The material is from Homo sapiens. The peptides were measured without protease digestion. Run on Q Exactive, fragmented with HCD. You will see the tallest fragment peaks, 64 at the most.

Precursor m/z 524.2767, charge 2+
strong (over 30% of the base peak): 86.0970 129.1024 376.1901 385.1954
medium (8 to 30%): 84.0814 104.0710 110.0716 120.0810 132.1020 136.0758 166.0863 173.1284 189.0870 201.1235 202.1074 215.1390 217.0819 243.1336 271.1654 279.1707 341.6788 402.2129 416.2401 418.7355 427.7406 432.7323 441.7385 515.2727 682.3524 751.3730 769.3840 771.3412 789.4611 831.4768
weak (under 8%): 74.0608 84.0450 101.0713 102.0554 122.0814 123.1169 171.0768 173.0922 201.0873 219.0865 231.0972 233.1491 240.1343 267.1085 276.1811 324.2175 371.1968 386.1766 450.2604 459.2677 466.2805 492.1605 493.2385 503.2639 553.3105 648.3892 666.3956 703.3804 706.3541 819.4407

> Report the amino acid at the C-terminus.
F, phenylalanine.

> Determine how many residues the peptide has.
9 residues long.

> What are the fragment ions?
166.0863 is y1 +F | 279.1707 is y2 +I | 503.2639 is y4 +HS | 703.3804 is y6 +SI | 831.4768 is y7 +K | 416.2401 is y7 2+ | 217.0819 is b2 +SE | 682.3524 is b6 | 341.6788 is b6 2+ | 769.3840 is b7 +S | 385.1954 is b7 2+ | 441.7385 is b8 2+ +I | 751.3730 is b7-H2O | 376.1901 is b7-H2O 2+ | 432.7323 is b8-H2O 2+ | 189.0870 is a2 | 515.2727 is precursor-H2O 2+ | 173.1284 is internal SI-CO | 201.1235 is internal SI | 466.2805 is internal KSIH | 84.0450 is E-H2O immonium | 84.0814 is K-NH3 immonium | 86.0970 is L/I immonium | 102.0554 is E immonium | 110.0716 is H immonium | 120.0810 is F immonium

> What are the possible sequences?
SEKSIHSIF (confidence 99%)

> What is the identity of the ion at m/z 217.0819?
Ion b2 is the peak at m/z 217.0819: the first 2 residues (SE), charge 1+.